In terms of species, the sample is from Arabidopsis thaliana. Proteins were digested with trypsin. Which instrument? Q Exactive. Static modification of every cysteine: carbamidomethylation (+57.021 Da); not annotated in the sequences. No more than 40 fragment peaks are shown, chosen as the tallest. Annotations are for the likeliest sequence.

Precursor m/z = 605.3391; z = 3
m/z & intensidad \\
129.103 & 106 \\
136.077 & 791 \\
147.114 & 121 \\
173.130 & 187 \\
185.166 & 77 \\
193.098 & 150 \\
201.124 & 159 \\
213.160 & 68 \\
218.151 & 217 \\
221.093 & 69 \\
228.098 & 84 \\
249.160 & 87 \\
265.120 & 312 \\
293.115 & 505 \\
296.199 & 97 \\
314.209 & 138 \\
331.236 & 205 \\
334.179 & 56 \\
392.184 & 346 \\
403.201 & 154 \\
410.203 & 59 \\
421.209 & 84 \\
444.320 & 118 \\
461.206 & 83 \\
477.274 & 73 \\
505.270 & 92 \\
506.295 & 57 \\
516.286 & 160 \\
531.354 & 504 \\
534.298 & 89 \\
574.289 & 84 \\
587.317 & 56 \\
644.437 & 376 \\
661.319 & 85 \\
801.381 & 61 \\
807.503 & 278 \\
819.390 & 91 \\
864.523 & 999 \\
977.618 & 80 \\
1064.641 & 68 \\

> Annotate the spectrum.
y1 +K 147.11, y2 +A 218.15, y3 +L 331.24, y4 +L 444.32, y5 +S 531.35, y6 +I 644.44, y7 +Y 807.50, y8 +G 864.52, y9 +I 977.62, y10 +S 1064.64, b2 +YE 293.12, b3 +V 392.18, b4 +L 505.27, y1-H2O 129.10, y2-NH3 201.12, y3-NH3 314.21, b5-H2O 574.29, b6-H2O 661.32, b8-H2O 819.39, a2 265.12, a4 477.27, int VL-CO 185.17, int GY-CO 193.10, int VL 213.16, int GY 221.09, int IGY 334.18, int SIGY 421.21, imm. Y 136.08

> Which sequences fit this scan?
YEVLSSASIGYISLLAK
Match confidence: 0.99
Competing matches: n/a

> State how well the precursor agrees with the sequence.
Against the calculated m/z of 605.3364, the error is +4.5 ppm.

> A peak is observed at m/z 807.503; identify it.
For m/z 807.503, the assignment is y7: the last 7 residues (YISLLAK), charge 1+.

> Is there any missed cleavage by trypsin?
None present.